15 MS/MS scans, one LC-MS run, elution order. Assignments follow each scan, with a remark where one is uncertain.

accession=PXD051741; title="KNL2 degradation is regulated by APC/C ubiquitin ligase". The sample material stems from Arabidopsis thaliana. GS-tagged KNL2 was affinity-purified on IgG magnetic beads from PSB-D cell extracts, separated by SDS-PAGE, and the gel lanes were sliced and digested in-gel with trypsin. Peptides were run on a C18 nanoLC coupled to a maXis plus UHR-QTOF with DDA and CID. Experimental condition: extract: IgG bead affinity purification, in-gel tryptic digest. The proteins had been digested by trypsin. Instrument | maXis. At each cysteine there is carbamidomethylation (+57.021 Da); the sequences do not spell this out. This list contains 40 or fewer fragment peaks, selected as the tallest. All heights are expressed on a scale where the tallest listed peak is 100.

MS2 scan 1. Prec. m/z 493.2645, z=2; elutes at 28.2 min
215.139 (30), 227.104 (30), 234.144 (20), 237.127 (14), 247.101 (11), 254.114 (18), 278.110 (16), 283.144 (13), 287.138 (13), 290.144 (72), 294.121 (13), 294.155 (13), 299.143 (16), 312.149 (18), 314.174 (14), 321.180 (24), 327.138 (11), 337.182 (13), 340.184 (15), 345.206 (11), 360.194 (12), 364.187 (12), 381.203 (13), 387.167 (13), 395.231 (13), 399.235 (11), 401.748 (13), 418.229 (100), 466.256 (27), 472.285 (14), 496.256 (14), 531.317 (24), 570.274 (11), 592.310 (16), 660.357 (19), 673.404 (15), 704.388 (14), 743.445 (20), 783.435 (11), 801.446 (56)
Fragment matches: 418.23: y4 | 531.32: y5 | 321.18: y3 | 234.14: y2 | 660.36: y6 | 340.18: PEI internal
Proposed sequence: EVPEIPSSK (prob. 99%)

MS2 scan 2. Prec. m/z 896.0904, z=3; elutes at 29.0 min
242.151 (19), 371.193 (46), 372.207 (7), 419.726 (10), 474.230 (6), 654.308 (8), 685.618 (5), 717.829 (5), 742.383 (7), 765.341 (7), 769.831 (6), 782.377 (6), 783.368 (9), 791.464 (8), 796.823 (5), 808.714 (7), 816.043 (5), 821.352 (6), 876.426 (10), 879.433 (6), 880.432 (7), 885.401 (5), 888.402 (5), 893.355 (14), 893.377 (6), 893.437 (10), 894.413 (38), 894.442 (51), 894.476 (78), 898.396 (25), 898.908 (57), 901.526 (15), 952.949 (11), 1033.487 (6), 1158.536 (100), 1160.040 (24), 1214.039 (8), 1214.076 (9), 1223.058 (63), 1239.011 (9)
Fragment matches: 1158.54: y22^2+ | 1223.06: y23^2+ | 371.19: b3 | 242.15: b2 | 952.95: y18^2+ | 654.31: b6 | 765.34: b7-17 | 474.23: y4 | 1033.49: y9
Proposed sequence: IQEPDAQISSENGNVASENTKPSDR (prob. 90%)

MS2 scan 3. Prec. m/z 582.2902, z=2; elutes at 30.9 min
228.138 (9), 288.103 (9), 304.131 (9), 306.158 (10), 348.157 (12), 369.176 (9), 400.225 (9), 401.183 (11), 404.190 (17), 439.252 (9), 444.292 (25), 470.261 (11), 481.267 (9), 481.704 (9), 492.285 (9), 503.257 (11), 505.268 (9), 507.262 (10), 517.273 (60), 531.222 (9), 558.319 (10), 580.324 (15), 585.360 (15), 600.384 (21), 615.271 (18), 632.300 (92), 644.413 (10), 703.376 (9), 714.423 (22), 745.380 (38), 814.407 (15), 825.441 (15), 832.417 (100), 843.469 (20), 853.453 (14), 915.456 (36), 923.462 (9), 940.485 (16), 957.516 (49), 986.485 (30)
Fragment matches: 832.42: y7 | 632.30: y5 | 517.27: y4 | 745.38: y6 | 915.46: y8-64 | 986.49: y9-64 | 615.27: y5-17 | 404.19: y3 | 814.41: y7-18 | 348.16: M[Oxidation]SI internal | 401.18: b4-18
Proposed sequence: IAM[Oxidation]SIDINDR (prob. 99%)

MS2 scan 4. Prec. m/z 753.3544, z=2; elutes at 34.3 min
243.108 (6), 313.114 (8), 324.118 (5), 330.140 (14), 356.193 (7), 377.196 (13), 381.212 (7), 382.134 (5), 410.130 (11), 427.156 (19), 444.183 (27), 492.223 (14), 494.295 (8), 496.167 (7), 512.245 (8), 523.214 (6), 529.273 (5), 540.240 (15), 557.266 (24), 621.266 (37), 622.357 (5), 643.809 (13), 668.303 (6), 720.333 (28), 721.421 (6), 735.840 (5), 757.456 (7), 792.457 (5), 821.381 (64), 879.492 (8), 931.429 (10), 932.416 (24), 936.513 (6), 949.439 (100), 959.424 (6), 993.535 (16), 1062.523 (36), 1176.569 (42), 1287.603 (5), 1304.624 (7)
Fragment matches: 949.44: y8 | 821.38: y7 | 1176.57: y10 | 621.27: y5 | 1062.52: y9 | 720.33: y6 | 444.18: b4 | 557.27: b5 | 932.42: y8-17 | 427.16: b4-17 | 540.24: b5-17 | 492.22: y4 | 330.14: b3 | 377.20: y3 | 643.81: y11-18^2+ | 931.43: y8-18 | 313.11: b3-17 | 1304.62: y11 | 356.19: QNI internal | 668.30: b6-17 | 243.11: NQ internal | 529.27: a5 | 1287.60: y11-17
Proposed sequence: SNQNIQTVEDMAR (prob. 99%)
Probable second peptide in the scan: EPDGDGGSAVQLYAK, 2+, precursor 753.86. Ions: 381.21: y3 | 494.30: y4 | 622.36: y5 | 721.42: y6 | 792.46: y7 | 879.49: y8 | 936.51: y9 | 993.54: y10

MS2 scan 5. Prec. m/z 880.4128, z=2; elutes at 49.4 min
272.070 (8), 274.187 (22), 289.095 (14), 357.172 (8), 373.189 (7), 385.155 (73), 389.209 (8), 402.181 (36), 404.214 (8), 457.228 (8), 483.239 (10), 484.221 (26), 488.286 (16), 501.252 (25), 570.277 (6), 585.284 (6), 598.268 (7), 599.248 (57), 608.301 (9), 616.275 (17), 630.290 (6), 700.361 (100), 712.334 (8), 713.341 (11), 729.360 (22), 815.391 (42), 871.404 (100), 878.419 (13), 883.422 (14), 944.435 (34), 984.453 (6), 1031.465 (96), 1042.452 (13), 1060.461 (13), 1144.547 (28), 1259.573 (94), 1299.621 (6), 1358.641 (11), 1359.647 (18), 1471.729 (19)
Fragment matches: 700.36: y6 | 871.40: precursor-18^2+ | 1031.47: y9 | 1259.57: y11 | 385.16: b3-17 | 599.25: b5-17 | 815.39: y7 | 402.18: b3 | 944.44: y8 | 1144.55: y10 | 484.22: b4-17 | 501.25: b4 | 274.19: y2 | 729.36: b6 | 1471.73: y13 | 1359.65: y12 isotope | 616.28: b5 | 488.29: y4 | 289.10: b2 | 1042.45: b9-18 | 1060.46: b9 | 1358.64: y12 | 483.24: b4-18 | 272.07: b2-17 | 712.33: b6-17 | 598.27: b5-18 | 373.19: CLV internal | 630.29: y11^2+
Proposed sequence: QCLVDLSEDPDVDVR (prob. 99%)

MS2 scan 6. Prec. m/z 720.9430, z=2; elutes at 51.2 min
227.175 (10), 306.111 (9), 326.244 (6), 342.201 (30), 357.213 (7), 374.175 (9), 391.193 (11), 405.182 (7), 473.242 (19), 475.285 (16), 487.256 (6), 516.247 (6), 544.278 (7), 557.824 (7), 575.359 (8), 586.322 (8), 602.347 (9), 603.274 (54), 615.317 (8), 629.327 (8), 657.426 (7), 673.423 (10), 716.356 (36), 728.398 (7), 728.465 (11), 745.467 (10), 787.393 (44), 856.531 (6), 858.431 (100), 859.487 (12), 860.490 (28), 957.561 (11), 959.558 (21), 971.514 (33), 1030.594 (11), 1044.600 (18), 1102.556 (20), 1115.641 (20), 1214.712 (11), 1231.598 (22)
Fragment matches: 1115.64: y11 | 1044.60: y10 | 957.56: y9 | 728.47: y7 | 1214.71: y12 | 227.18: b2 | 657.43: y6 | 856.53: y8 | 326.24: b3
Proposed sequence: LLVASTQAINLIGK (prob. 90%)

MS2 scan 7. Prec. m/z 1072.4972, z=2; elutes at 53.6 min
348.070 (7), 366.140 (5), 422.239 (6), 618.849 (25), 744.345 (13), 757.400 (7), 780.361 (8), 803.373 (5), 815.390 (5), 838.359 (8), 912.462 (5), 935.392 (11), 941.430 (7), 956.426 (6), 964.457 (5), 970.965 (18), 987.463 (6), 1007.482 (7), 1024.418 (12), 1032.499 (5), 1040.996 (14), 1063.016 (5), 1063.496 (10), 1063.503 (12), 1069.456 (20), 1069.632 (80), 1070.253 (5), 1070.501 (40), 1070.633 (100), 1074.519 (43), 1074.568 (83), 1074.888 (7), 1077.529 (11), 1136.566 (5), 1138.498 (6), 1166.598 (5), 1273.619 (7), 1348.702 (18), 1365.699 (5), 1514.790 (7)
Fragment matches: 1024.42: y10 | 1063.50: precursor-18^2+ | 780.36: b7 | 838.36: y8 | 1007.48: b9 | 422.24: y4
Proposed sequence: TPASIM[Oxidation]YNILGEDDGEAGFK (prob. 90%)

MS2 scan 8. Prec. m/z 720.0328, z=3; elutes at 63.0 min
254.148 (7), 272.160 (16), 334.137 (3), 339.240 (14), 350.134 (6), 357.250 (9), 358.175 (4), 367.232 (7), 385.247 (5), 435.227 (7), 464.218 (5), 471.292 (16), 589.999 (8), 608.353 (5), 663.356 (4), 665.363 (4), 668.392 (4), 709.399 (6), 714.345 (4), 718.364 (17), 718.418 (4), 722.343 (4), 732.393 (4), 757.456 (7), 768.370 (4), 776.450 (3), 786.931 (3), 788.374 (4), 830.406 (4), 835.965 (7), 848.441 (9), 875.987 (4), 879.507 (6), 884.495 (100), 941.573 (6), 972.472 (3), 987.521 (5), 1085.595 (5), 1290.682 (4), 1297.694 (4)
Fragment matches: 848.44: y15^2+ | 350.13: b3 | 987.52: y9 | 714.35: precursor-17^3+
Proposed sequence: FSDIYAVEFVSYGLVHSPK (prob. 60%)

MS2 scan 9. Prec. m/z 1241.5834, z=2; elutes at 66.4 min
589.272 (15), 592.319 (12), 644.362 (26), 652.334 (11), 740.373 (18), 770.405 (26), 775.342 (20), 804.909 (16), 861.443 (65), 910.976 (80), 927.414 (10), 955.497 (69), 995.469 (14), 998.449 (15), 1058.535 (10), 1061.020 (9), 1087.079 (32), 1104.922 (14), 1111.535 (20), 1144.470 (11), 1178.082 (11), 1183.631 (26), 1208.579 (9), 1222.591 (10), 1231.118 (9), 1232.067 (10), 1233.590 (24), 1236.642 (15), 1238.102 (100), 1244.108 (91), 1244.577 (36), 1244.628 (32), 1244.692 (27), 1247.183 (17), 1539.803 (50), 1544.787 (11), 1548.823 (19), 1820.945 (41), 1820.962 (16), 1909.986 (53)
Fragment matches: 775.34: b7 | 589.27: b6 | 652.33: y5 | 1061.02: y19^2+
Proposed sequence: DM[Oxidation]VAGVWSDDPALQLESTTQFR (prob. 60%)

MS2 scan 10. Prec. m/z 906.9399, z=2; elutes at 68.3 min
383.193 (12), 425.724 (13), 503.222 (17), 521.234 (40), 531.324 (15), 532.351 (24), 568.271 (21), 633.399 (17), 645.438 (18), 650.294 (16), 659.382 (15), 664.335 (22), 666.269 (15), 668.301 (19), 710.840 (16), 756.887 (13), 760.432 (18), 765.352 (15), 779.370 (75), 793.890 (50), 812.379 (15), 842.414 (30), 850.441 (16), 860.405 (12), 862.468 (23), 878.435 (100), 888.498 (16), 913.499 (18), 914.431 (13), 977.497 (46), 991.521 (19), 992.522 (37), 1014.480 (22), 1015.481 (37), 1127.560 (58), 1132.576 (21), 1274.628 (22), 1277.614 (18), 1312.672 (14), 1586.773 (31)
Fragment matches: 1127.56: y9 | 793.89: y13^2+ | 521.23: b5-18 | 1586.77: y13 | 842.41: y14^2+ | 1014.48: y8 | 1274.63: y10 | 668.30: b6-18 | 812.38: y6
Proposed sequence: EPPQSFLTTMEEYIK (prob. 90%)

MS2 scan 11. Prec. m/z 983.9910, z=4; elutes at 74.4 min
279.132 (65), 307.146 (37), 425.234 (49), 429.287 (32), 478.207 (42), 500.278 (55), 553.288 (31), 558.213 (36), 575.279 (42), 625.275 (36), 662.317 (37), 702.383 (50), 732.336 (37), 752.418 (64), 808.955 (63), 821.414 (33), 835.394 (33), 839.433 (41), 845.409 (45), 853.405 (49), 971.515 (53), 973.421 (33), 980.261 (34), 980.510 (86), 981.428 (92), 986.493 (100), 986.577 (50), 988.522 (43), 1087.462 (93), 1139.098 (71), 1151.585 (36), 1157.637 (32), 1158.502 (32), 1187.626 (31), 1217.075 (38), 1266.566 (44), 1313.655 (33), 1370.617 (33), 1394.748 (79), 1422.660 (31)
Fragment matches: 1087.46: y9 | 1139.10: b22^2+ | 752.42: b15^2+ | 808.96: b16^2+ | 988.52: b19^2+ | 478.21: y4 | 307.15: y2 | 662.32: b6-17 | 625.28: y5
Proposed sequence: KANLHDLAALTGAQVITEELGMNLDNIDLSM[Oxidation]FGNCK (prob. 60%)

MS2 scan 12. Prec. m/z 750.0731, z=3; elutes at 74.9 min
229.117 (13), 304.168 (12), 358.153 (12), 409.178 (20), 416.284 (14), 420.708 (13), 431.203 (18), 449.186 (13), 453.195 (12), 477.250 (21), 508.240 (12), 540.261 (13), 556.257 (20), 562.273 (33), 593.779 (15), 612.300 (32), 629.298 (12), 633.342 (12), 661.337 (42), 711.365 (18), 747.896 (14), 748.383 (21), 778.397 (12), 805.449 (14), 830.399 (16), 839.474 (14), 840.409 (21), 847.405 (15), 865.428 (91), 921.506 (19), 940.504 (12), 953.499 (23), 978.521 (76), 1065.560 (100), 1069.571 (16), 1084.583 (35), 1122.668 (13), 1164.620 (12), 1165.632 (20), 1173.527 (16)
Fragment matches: 1065.56: y10 | 978.52: y9 | 1084.58: b10 | 953.50: b9-18 | 840.41: b8-18 | 1165.63: b11-18 | 921.51: y8 | 416.28: y4 | 229.12: b2 | 1164.62: y11
Proposed sequence: VEAQTLESLLVSGDLNYVLGK (prob. 90%)

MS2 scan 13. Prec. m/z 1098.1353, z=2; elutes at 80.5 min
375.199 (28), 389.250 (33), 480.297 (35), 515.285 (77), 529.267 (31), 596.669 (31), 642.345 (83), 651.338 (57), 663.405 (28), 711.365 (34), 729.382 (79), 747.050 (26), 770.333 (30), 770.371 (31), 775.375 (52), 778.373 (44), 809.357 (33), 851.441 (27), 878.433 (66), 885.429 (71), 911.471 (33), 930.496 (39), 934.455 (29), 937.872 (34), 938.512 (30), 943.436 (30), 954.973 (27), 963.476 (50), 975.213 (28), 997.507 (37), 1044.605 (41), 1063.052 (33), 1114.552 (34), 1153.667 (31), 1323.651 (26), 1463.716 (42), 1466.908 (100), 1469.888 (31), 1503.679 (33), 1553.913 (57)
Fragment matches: 1466.91: y13 | 642.35: b6 | 729.38: b7 | 1553.91: y14 | 1044.61: y9 | 711.37: b7-18 | 389.25: y3 | 529.27: b5
Proposed sequence: LSEAQLSPLLVNELVTVITR (prob. 90%)

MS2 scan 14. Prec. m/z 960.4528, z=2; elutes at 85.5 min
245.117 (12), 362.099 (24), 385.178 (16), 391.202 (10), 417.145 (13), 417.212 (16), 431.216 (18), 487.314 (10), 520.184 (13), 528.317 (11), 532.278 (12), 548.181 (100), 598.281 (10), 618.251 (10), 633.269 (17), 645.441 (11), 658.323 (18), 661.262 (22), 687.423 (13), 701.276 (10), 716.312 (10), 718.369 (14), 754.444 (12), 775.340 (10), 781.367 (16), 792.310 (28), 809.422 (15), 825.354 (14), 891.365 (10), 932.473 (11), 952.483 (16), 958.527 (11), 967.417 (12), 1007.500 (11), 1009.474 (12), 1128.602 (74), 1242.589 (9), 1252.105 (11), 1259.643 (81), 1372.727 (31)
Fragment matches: 548.18: b4 | 1259.64: y10 | 1128.60: y9 | 1372.73: y11 | 792.31: b6 | 362.10: b3 | 661.26: b5 | 633.27: a5 | 520.18: a4 | 932.47: y7
Proposed sequence: DDMWIMPVEIVEWTR (prob. 90%)

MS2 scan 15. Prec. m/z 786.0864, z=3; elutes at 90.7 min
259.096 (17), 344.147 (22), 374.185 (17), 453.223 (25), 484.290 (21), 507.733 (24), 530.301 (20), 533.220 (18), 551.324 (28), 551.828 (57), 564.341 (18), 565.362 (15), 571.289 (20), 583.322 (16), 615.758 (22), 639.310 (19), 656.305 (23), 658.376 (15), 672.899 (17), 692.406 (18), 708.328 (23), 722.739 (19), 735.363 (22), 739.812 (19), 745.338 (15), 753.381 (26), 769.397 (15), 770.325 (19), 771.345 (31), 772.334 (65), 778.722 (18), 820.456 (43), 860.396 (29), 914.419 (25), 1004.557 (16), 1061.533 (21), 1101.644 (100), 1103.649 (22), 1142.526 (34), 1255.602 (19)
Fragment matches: 1101.64: y9 | 772.33: b7 | 820.46: y6 | 1142.53: b10 | 551.32: y9^2+ | 344.15: b3 | 1255.60: b11 | 692.41: y5 | 564.34: y4
Proposed sequence: DLDGEELLEQLPALQQLLYR (prob. 90%)